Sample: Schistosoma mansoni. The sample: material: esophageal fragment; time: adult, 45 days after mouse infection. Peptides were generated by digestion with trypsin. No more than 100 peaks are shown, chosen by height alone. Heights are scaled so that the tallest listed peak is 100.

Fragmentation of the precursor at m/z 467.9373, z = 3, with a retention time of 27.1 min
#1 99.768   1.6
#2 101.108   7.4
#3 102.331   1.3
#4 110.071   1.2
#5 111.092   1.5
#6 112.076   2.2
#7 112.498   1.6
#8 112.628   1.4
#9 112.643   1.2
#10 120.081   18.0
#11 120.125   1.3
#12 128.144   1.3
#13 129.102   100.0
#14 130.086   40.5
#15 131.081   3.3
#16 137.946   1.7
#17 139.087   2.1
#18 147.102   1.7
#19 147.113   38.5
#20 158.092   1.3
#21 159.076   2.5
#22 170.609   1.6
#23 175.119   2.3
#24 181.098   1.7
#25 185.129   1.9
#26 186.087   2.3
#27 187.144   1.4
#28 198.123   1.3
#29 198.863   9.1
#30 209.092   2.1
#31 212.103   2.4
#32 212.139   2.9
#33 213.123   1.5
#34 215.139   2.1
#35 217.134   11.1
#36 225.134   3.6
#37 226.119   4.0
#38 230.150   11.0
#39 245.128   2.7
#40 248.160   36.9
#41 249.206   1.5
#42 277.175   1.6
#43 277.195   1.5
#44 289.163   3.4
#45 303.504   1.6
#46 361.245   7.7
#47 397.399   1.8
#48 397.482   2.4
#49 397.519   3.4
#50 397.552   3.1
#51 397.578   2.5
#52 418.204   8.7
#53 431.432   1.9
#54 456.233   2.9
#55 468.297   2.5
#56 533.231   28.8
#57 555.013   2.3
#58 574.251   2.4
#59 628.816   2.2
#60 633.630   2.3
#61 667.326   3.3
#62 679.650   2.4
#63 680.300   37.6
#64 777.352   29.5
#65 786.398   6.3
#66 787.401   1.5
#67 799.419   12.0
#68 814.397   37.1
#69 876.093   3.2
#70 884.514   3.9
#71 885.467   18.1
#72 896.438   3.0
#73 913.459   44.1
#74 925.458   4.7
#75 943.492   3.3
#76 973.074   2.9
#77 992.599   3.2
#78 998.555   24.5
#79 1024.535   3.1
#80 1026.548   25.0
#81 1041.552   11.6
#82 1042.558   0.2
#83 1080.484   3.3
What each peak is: 129.10 y1-H2O, 130.09 y1-NH3, 147.11 y1, 248.16 y2, 120.08 F immonium, 1041.55 b9, 230.15 y2-H2O, 361.25 y3, 101.11 a1, 925.46 b8-NH3, 226.12 b2-NH3, 225.13 b2-H2O, 1024.54 b9-NH3, 456.23 NANR internal, 1042.56 b9 M+1
Shortlist: {"KNANRPNFVITK": "70%", "anything else": "30%"}
Neutral mass: 1400.790 Da
Likely also present: GTPFDENR, charge 2, m/z 468.21; its peaks: 159.08 b2, 175.12 y1, 289.16 y2, 418.20 y3, 533.23 y4, 680.30 y5, 777.35 y6